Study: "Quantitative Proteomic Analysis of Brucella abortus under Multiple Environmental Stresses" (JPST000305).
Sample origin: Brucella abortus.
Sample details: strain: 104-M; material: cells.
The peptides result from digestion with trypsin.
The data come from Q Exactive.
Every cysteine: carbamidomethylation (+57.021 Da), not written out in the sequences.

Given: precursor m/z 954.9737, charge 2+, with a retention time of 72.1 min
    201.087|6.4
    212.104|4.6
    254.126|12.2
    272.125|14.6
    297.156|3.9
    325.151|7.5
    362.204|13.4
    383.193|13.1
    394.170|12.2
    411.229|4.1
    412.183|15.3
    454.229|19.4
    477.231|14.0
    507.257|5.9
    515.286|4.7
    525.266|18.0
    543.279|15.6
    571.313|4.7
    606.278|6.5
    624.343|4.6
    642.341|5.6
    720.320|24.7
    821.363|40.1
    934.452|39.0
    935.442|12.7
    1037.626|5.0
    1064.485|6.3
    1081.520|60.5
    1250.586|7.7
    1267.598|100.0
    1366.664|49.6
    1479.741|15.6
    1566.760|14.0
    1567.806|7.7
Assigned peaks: 362.20 = y3 +SQK, 477.23 = y4 +D, 606.28 = y5 +E, 720.32 = y6 +N, 821.36 = y7 +T, 934.45 = y8 +L, 1081.52 = y9 +F, 1267.60 = y10 +W, 1366.66 = y11 +V, 1479.74 = y12 +L, 201.09 = b2 +EA, 272.13 = b3 +A, 543.28 = b6 +ASL, 642.34 = b7 +V, 1064.49 = y9-NH3, 325.15 = b4-H2O, 412.18 = b5-H2O, 525.27 = b6-H2O, 624.34 = b7-H2O, 515.29 = a6
Match: EAAASLVWFLTNEDSQK, very strong, 99%
Modified residues: none | Elemental formula: C85H129N21O29 | Monoisotopic mass: 1907.9265 Da | Bonds covered: 12 of 16 | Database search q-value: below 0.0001 | Protein: Sugar ABC transporter, periplasmic sugar-binding protein (BruAb1_0230, Q57FE7) | Species: Brucella abortus | Order not fixed by the main ion series: E1-A2, A4-S5, S15-K17